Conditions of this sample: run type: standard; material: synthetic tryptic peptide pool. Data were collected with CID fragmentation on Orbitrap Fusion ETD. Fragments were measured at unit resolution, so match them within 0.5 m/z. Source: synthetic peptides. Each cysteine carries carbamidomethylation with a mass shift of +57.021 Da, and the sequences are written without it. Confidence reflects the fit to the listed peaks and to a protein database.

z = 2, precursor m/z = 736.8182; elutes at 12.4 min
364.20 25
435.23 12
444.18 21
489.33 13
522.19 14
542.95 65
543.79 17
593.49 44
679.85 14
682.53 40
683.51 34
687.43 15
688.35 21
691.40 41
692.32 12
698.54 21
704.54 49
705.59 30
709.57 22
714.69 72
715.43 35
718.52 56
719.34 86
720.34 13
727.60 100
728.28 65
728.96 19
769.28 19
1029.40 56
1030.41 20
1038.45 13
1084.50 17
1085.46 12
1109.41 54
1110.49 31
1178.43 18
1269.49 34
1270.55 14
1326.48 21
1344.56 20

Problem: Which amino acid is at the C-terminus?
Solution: Lysine, symbol K.

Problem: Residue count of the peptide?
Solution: 13 residues.

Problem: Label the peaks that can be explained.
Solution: 364.20 (y3); 435.23 (y4); 522.19 (y5); 769.28 (y7); 1029.40 (y9); 593.49 (y10^2); 444.18 (b4); 1038.45 (b9); 1109.41 (b10); 1269.49 (b11); 1326.48 (b12); 727.60 (precursor-H2O^2); 1030.41 (y9 iso1); 1110.49 (b10 iso1); 1270.55 (b11 iso1)

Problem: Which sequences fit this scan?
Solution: TGERPYSCSACGK
Match confidence: secure
Competing matches: -

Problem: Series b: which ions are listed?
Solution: b4, b9, b10, b11 and b12.